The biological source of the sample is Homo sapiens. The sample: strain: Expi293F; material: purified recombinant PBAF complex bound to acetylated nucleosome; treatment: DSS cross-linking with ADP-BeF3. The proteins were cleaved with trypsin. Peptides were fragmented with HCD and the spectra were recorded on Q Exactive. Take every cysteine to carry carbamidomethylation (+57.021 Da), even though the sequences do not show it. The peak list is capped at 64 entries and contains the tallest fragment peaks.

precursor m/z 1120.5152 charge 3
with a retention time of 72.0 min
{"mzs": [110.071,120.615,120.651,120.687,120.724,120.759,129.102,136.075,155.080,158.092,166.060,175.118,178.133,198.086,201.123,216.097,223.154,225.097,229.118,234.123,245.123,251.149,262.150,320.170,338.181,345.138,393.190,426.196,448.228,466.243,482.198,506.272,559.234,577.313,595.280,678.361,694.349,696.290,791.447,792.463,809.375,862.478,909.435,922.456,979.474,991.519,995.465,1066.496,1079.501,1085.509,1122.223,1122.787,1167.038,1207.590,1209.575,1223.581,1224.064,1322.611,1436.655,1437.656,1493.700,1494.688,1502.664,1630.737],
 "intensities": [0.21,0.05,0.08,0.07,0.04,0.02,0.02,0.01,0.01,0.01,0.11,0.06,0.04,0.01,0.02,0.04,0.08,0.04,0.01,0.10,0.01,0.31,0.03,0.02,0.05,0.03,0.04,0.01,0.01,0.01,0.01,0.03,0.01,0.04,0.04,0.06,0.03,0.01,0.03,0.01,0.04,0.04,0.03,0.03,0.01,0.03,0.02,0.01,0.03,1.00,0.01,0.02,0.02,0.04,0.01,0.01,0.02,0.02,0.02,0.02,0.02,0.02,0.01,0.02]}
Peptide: unassigned